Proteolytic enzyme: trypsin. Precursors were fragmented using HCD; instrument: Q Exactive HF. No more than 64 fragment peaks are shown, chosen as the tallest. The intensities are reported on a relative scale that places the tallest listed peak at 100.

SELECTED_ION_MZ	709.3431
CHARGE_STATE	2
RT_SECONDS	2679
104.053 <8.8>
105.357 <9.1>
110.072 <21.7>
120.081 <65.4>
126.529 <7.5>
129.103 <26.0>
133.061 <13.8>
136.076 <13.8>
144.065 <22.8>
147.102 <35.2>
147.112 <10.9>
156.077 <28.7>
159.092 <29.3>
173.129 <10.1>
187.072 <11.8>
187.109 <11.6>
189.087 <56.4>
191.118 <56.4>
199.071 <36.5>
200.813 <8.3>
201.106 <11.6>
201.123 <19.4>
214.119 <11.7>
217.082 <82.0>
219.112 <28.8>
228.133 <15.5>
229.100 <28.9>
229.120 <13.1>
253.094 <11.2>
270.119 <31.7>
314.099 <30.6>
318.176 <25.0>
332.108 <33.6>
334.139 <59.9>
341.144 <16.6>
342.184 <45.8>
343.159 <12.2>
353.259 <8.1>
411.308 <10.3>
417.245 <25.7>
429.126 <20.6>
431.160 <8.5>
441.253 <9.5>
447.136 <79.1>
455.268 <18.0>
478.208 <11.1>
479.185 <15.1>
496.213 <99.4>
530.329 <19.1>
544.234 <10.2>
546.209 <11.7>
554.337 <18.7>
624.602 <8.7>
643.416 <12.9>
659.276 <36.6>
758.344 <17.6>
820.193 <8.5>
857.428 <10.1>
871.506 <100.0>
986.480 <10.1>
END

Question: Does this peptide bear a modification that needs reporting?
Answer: No, nothing to report.

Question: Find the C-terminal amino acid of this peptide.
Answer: The residue is histidine (H).

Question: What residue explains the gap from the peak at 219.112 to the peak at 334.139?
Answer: Observed difference: 115.027. Matching residue: aspartate (D). Residue mass: 115.027.

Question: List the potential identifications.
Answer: AFDLNVVYPENH (prob. 99%)

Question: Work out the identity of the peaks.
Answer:
  110.07 immonium H
  120.08 immonium F
  136.08 immonium Y
  156.08 y1+
  191.12 a2+
  219.11 b2+
  253.09 y2-NH3+
  270.12 y2+
  334.14 b3+
  341.14 PEN internal
  343.16 DLN internal
  478.21 y4-H2O+
  479.19 y4-NH3+
  496.21 y4+
  544.23 b5-NH3+
  659.28 y5+
  758.34 y6+

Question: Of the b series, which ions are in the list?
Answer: b2 and b3.

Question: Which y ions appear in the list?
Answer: y1, y2, y4, y5 and y6.

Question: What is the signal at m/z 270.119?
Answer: m/z 270.119 corresponds to y2+, i.e. the last 2 residues (NH), charge 1+.

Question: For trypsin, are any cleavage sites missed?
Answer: There are none.